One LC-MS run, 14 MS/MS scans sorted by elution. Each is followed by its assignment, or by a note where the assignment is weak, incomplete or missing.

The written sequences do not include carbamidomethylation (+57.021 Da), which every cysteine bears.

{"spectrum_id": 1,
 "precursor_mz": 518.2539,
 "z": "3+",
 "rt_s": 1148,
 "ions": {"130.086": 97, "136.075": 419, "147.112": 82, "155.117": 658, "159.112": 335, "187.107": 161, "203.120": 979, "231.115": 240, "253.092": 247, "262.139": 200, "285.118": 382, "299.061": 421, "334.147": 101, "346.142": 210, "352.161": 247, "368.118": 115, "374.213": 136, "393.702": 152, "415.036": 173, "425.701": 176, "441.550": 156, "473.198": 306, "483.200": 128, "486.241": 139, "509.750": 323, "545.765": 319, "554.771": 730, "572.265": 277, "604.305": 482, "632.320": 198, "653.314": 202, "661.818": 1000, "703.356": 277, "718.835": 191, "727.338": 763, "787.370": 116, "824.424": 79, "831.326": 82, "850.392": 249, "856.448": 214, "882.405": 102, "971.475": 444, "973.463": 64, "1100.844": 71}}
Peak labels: 159.11: VS-CO internal; 187.11: VS internal; 203.12: a2; 231.12: b2; 253.09: HD internal; 285.12: y2; 346.14: b3; 352.16: DVH internal; 441.55: y12+++; 473.20: y4; 483.20: MDVH internal; 486.24: y9++; 545.77: y10-H2O++; 554.77: y10++; 572.27: y5; 604.31: y11++; 661.82: y12++; 727.34: y13++; 856.45: y8; 882.41: b8; 971.48: y9
Match: VMDVHDGKVVSTHE
Conf.: confident
Mods: none
Specificity: one end was not made by the enzyme

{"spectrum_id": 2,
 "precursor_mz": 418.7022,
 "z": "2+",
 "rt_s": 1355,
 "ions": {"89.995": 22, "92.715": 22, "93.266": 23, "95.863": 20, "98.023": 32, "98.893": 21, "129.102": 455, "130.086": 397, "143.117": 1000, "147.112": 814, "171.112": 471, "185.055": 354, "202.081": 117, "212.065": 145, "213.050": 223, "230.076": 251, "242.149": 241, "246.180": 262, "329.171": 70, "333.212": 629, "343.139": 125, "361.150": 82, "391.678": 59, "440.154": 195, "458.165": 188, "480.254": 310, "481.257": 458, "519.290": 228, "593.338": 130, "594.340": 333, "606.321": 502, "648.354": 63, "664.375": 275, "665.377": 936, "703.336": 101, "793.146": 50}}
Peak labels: 129.10: y1-H2O; 130.09: y1-NH3; 147.11: y1; 202.08: a2; 212.07: b2-H2O; 213.05: b2-NH3; 230.08: b2; 246.18: y2; 333.21: y3; 343.14: SWS-H2O internal; 361.15: SWS internal; 519.29: y4; 606.32: y5; 703.34: y6-NH3
Match: DNSWSVK isolated at M+1
Conf.: confident
Mods: none

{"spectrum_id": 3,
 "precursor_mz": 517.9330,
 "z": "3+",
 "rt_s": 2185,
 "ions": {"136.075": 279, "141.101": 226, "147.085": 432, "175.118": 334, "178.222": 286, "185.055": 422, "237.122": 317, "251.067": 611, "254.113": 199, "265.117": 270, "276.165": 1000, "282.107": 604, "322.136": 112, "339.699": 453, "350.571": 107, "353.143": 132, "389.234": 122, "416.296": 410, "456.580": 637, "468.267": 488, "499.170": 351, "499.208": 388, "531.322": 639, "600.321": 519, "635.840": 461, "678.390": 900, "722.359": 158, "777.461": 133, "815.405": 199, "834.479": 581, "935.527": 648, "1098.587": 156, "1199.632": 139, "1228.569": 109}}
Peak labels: 136.08: imm Y; 175.12: y1; 185.06: b2; 237.12: TY-CO internal; 254.11: a3; 265.12: TY internal; 282.11: b3; 322.14: YTG internal; 339.70: y5++; 353.14: b4; 389.23: y6++; 416.30: y3; 456.58: y12+++; 468.27: y8++; 531.32: y4; 600.32: y10++; 635.84: y11++; 678.39: y5; 777.46: y6; 834.48: y7; 935.53: y8; 1098.59: y9; 1199.63: y10
Match: SN(-nh3)PATYTGVFDKIR
Conf.: leaning

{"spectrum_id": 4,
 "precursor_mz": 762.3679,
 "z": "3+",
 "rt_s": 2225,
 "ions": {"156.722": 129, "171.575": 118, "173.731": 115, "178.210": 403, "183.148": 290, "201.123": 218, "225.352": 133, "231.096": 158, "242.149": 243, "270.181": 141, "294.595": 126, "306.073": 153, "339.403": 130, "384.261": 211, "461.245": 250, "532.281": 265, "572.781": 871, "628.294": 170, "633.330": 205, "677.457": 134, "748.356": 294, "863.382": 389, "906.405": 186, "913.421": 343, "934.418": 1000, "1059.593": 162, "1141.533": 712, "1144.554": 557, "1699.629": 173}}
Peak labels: 461.25: y4; 532.28: y5; 572.78: y11++; 628.29: b6; 633.33: y6; 748.36: y7; 863.38: y8; 913.42: b9; 934.42: y9; 1141.53: b11; 1144.55: y11
Match: KTDPADLGDVEPLADDTASQAR
Conf.: fairly confident
Mods: none
Specificity: one end was not made by the enzyme

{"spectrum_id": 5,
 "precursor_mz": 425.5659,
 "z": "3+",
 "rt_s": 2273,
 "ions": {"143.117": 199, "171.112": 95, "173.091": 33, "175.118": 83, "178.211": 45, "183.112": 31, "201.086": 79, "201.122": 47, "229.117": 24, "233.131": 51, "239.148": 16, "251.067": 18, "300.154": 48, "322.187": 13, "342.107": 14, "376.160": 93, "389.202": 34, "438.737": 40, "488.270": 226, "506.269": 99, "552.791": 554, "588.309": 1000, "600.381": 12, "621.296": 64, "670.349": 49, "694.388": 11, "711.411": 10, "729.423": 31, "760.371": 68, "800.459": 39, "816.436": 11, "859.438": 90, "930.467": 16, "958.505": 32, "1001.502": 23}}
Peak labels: 143.12: a2; 171.11: b2; 173.09: AE-CO internal; 175.12: y1; 201.09: AE internal; 201.12: EV-CO internal; 229.12: EV internal; 300.15: b3; 376.16: y2-NH3; 389.20: y5++; 438.74: y6++; 488.27: y7++; 506.27: y3; 552.79: y8++; 588.31: y9++; 621.30: y4; 760.37: y5-NH3; 859.44: y6-NH3; 958.51: y7-NH3
Match: VAEVVRDLW(diox)R
Conf.: fairly confident
Mods: dioxidation on W9

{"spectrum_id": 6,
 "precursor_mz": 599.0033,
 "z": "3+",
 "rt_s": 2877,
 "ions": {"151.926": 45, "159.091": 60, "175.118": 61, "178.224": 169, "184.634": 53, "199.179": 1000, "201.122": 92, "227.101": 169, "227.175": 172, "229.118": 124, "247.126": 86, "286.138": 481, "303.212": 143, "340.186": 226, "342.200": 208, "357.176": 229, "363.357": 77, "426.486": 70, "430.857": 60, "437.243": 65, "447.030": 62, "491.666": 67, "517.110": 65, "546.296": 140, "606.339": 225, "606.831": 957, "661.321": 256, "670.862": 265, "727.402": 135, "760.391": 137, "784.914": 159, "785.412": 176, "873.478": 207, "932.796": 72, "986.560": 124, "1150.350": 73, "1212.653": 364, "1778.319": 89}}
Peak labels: 175.12: y1; 199.18: a2; 201.12: ID-CO internal; 227.10: PE internal; 227.18: b2; 229.12: ID internal; 286.14: DLG internal; 303.21: y2; 340.19: PEI internal; 342.20: b3; 357.18: DLGA internal; 437.24: y7++; 546.30: y4; 606.83: y10++; 661.32: y5; 670.86: y12++; 727.40: y13++; 760.39: y6; 784.91: y14++; 785.41: y14++ M+1; 873.48: y7; 986.56: y8; 1212.65: y10
Match: LIDLGAPEIIVN(deam)NEKR
Conf.: confident
Mods: deamidation on N12

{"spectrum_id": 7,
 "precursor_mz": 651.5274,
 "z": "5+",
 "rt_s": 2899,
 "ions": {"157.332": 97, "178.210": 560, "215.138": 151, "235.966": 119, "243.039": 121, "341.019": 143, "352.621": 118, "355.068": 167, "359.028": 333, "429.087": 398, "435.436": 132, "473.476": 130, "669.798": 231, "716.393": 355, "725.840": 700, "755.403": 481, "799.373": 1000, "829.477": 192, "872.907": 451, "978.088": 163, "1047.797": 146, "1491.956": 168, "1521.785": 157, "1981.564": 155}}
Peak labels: 716.39: y7; 725.84: b12++; 799.37: b13++; 829.48: y8; 872.91: b14++
Match: HKAVCRDEDPELFFPVGNSGPALAQIADAK isolated at M+1
Conf.: doubtful
Also possible: HKAVCRDEDPELFFPVGN(deam)SGPALAQIADAK (doubtful)

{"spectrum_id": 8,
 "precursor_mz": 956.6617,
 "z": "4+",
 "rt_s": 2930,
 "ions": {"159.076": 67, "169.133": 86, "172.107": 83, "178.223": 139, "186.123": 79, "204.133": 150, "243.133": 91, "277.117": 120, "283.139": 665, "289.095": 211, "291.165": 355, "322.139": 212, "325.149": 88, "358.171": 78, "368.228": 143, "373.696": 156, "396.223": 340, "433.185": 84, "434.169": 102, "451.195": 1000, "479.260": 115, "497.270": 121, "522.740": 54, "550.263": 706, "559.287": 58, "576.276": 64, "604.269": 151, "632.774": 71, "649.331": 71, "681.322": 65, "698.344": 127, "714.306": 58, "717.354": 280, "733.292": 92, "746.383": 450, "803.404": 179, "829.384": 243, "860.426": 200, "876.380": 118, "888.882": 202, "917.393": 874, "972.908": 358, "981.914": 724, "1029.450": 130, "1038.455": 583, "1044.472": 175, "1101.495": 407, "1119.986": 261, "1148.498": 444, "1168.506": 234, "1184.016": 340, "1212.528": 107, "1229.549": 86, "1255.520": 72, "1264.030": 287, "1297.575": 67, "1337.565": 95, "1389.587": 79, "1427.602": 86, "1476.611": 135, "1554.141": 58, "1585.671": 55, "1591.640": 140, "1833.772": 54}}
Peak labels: 159.08: b2; 186.12: y2-H2O; 204.13: y2; 243.13: LE internal; 283.14: PGQ internal; 289.10: CQ internal; 291.17: y3; 322.14: b3; 358.17: GGKD internal; 373.70: y7++; 396.22: PGQI internal; 433.19: y4-H2O; 434.17: y4-NH3; 451.20: y4; 497.27: PGQIT internal; 522.74: y11++; 550.26: y5; 576.28: a6; 604.27: b6; 649.33: y6; 717.35: b7; 746.38: y7; 803.40: y8; 860.43: y9; 876.38: y34++++; 888.88: y18++; 917.39: y19++; 972.91: y20-H2O++; 981.91: y20++; 1029.45: y21-H2O++; 1038.46: y21++; 1044.47: y11; 1101.50: y12; 1119.99: y22++; 1148.50: y23++; 1184.02: y24++; 1212.53: y13-NH3; 1229.55: y13; 1255.52: y25-NH3++; 1264.03: y25++; 1297.58: b12; 1337.57: y26++; 1389.59: y14; 1476.61: y15; 1554.14: y30++; 1585.67: b15; 1591.64: y16; 1833.77: y19
Match: SAYPGQITSNMFCAGYLEGGKDSCQGD(-h2o)SGGPVVCSGK
Conf.: tentative
Also possible: SAYPGQITSNMFCAGYLEGGKDSCQGDS(-h2o)GGPVVCSGK (tentative)

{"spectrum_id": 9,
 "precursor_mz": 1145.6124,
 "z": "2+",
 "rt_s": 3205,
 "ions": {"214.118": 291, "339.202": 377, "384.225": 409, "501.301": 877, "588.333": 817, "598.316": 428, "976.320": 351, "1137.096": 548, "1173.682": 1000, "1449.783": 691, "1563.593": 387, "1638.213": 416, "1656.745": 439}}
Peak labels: 214.12: VN internal; 384.23: b4; 501.30: y4; 588.33: y5; 598.32: b6; 1173.68: y10; 1449.78: y12
Match: LGVNVDQNFEPLYIVSPEKK isolated at M+1
Conf.: fairly confident
Mods: none

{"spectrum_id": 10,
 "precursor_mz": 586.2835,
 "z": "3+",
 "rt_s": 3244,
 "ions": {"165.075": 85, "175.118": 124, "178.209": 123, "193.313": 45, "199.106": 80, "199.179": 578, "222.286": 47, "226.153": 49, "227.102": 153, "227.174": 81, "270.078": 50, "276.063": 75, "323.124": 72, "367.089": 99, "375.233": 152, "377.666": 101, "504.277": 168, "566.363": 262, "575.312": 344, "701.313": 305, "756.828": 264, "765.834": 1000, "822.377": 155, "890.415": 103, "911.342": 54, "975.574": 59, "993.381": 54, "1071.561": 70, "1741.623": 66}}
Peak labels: 175.12: y1; 199.18: a2; 227.17: b2; 375.23: y3; 504.28: y4; 575.31: y5; 701.31: y12++; 756.83: y13-H2O++; 765.83: y13++; 822.38: y14++; 890.42: y8
Match: LIENFDIDAEAESLR and a sodium ion in place of a proton (+21.982 Da), position not fixed by the fragments
Conf.: fairly confident

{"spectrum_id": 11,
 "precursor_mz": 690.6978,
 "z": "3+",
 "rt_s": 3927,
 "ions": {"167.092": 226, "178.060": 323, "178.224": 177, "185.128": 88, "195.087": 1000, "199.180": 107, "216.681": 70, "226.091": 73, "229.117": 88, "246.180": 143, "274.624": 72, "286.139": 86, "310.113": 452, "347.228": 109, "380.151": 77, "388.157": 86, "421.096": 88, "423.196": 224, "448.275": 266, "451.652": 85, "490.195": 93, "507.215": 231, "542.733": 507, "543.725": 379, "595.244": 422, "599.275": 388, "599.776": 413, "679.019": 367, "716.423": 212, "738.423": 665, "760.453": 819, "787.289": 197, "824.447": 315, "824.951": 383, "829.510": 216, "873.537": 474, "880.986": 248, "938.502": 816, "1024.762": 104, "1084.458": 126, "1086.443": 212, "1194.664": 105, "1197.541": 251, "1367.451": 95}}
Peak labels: 167.09: a2; 185.13: AI internal; 195.09: b2; 229.12: DL internal; 246.18: y2; 286.14: DLG internal; 310.11: b3; 347.23: y3; 423.20: b4; 448.28: y4; 507.22: b10++; 542.73: b11++; 595.24: b6; 599.28: b12++; 599.78: b12++ M+1; 738.42: y15++; 760.45: y8; 824.45: y17++; 824.95: y17++ M+1; 873.54: y9; 880.99: y18++; 938.50: y19++; 1084.46: b11; 1194.66: y12; 1197.54: b12
Match: GHDLGDPAIDALLAAGITTVK with a sodium ion in place of a proton (+21.982 Da) (unlocalised)
Conf.: fairly confident

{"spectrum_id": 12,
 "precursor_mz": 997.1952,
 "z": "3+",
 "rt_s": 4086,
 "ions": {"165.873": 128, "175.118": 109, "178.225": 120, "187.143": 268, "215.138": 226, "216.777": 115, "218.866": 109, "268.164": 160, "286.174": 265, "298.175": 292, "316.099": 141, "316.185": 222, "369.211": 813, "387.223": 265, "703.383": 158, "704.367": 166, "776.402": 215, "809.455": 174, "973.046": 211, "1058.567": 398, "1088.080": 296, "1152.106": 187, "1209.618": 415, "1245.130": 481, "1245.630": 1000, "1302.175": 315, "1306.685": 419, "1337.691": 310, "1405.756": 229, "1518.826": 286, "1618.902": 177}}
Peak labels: 175.12: y1; 187.14: a2; 215.14: b2; 268.16: LTA-H2O internal; 286.17: LTA internal; 298.18: b3-H2O; 316.19: b3; 369.21: b4-H2O; 387.22: b4; 703.38: y13++; 776.40: y7; 809.46: y15++; 973.05: y18++; 1058.57: y10; 1152.11: y21++; 1209.62: y22++; 1245.13: y23++; 1245.63: y23++ M+1; 1306.69: y12; 1405.76: y13; 1518.83: y14
Match: TLTALADENDVDIVLVTFGPKPYAAAQR isolated at M+1
Conf.: confident
Mods: none

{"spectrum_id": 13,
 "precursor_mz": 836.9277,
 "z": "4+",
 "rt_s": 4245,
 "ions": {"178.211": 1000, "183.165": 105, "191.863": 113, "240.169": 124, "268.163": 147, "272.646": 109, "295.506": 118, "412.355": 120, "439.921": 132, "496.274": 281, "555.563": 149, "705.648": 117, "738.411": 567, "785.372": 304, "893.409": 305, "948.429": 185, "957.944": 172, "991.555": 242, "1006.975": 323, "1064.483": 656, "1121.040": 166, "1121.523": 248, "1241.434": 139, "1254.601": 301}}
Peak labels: 268.16: PGL internal; 496.27: b9++; 738.41: b6; 785.37: y12++; 893.41: y14++; 948.43: y15-H2O++; 991.56: b9; 1006.98: y16++; 1064.48: y17++; 1121.04: y18++; 1254.60: y21++
Match: LREPLEVPGLLDVQTDSFEW(diox)LVGSDRWR
Conf.: doubtful
Also possible: LREPLEVPGLLDVQTDSFEWLVGSDRW(diox)R (doubtful)

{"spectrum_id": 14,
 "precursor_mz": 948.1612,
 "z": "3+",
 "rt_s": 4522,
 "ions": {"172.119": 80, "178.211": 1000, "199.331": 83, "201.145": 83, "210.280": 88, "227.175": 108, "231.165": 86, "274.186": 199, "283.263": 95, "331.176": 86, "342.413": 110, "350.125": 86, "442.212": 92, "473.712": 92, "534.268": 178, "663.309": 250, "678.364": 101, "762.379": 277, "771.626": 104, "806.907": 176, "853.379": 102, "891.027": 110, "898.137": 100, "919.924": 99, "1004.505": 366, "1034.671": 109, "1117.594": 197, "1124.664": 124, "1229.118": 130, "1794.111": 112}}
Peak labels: 227.18: b2; 274.19: y2; 534.27: y4; 663.31: y5; 762.38: y6; 806.91: b15++; 1004.51: y8; 1117.59: y9; 1124.66: b11
Match: ILVALNKSDAVDDEELIELVEMEVR
Conf.: fairly confident
Mods: none
Specificity: one end was not made by the enzyme

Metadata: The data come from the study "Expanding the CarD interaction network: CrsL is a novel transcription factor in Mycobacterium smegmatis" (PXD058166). Species sampled: Mycolicibacterium smegmatis. Experimental condition: material: cells; genotype: CarD-FLAG; treatment: anhydrotetracycline induction; dose: 1 ng/mL anhydrotetracycline; time: exponential phase (6 h); medium: Middlebrook 7H9 with 0.2% glycerol and 0.05% Tween 80; extract: anti-FLAG immunoprecipitation eluate. The proteins had been digested by trypsin. Note that the data were acquired on Orbitrap Fusion Lumos with HCD fragmentation.